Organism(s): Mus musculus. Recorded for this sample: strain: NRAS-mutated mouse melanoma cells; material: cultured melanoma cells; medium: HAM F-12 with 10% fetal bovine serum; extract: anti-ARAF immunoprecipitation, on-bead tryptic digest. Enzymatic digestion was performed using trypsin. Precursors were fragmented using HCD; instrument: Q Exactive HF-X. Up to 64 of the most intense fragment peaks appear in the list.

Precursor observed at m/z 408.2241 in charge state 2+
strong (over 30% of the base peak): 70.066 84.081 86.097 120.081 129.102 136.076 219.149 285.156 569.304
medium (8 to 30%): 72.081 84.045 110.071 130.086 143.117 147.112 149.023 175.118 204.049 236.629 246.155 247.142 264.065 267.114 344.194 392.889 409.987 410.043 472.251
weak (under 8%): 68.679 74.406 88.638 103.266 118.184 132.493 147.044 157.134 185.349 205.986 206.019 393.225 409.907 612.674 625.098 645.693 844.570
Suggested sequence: FVPPEAR
Conf.: moderate, 65%
Could also be: none found
Assigned peaks: 175.12 y1 | 246.16 y2 | 472.25 y4 | 236.63 y4++ | 569.30 y5 | 285.16 y5++ | 247.14 b2 | 344.19 b3 | 219.15 a2 | 70.07 imm(P) | 72.08 imm(V) | 84.05 imm(E-H2O) | 120.08 imm(F)